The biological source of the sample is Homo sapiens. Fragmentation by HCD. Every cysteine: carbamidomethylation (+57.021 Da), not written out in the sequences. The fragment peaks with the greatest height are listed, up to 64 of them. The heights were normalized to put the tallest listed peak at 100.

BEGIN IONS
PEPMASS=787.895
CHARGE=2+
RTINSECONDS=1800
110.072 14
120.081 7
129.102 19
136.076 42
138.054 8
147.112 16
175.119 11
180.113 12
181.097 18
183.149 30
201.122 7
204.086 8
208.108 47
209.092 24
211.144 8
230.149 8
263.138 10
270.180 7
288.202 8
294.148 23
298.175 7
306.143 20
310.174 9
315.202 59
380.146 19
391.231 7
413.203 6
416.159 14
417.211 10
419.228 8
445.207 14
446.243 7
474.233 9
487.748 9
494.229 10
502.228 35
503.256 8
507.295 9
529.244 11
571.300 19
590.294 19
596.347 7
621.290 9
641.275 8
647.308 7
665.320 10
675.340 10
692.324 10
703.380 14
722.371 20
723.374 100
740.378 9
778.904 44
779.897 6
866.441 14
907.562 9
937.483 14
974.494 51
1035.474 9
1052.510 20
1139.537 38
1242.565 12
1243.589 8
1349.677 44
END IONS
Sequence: QPPLSDAYLSGMPAK (confidence 99%)
Modified residues: none
Elemental formula: C70H111N17O22S
Monoisotopic mass: 1573.7810 Da
Explained intensity: 45%
Protein match: Large proline-rich protein BAG6 (BAG6, P46379)
Protein positions: 1035-1049
Precursor neutral mass: 1573.775 Da
What each peak is:
| m/z | ion |
|---|---|
| 129.102 | y1-H2O |
| 136.076 | Imm-Y |
| 147.112 | y1 |
| 183.149 | internal-PL-CO |
| 201.122 | y2-NH3 |
| 208.108 | b2-H2O |
| 209.092 | b2-NH3 |
| 211.144 | internal-PL |
| 298.175 | y3-NH3 |
| 306.143 | b3-NH3 |
| 315.202 | y3 |
| 413.203 | internal-PLSD |
| 419.228 | b4-NH3 |
| 446.243 | y4 |
| 590.294 | y6 |
| 621.290 | b6-NH3 |
| 675.340 | y13^2+ |
| 692.324 | b7-NH3 |
| 703.380 | y7 |
| 866.441 | y8 |
| 937.483 | y9 |
| 1035.474 | y10-NH3 |
| 1052.510 | y10 |
| 1139.537 | y11 |
| 1349.677 | y13 |